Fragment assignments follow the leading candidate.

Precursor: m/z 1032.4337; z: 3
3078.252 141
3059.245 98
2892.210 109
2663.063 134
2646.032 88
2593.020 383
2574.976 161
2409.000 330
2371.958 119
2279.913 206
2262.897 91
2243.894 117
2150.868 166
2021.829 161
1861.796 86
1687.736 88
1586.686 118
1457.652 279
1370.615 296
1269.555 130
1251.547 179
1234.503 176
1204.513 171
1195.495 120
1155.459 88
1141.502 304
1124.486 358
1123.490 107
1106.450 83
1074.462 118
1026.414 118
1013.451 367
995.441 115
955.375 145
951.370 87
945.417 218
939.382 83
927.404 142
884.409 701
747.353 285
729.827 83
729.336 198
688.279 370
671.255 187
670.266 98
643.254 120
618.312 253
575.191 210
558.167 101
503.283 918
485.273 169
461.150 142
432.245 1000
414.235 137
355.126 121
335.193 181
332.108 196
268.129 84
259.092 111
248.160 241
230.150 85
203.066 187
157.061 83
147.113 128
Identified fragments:
147.113  y1
248.160  y2
335.193  y3
432.245  y4
503.283  y5
618.312  y6
747.353  y7
884.409  y8
1013.451  y9
1141.502  y10
1269.555  y11
1370.615  y12
1457.652  y13
729.336  y13²⁺
1586.686  y14
1687.736  y15
1861.796  y17
2021.829  y18
2150.868  y19
2279.913  y20
1204.513  y21²⁺
203.066  b2
332.108  b3
461.150  b4
575.191  b5
688.279  b6
945.417  b8
1074.462  b9
1234.503  b10
1106.450  b19²⁺
2593.020  b22
230.150  y2-H2O
414.235  y4-H2O
485.273  y5-H2O
995.441  y9-H2O
1123.490  y10-H2O
1124.486  y10-NH3
1251.547  y11-H2O
2262.897  y20-NH3
1195.495  y21-H2O²⁺
558.167  b5-NH3
670.266  b6-H2O
671.255  b6-NH3
927.404  b8-H2O
2574.976  b22-H2O
2646.032  b23-H2O
1026.414  p-H2O³⁺
259.092  int EE
First choice: SDEENLKEEC[+57.0215]SSTESTQQEHEDAPSTK
Assignment confidence: very high
Lower-ranked matches: none
PTMs: carbamidomethylation on C10; Chemical formula: C121H191N35O58S; Mass error: -0.0 ppm; Measured neutral mass: 3094.279 Da; Order taken from the database: S1-D2

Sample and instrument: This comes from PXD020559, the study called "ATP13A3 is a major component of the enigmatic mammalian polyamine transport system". Derived from Cricetulus griseus. Experimental condition: strain: CHO cells; material: cells; extract: membrane fraction. Protease used: trypsin. Instrument for these spectra: Q Exactive HF. Where isotope peaks gave a fragment's charge, it was converted to its singly charged m/z.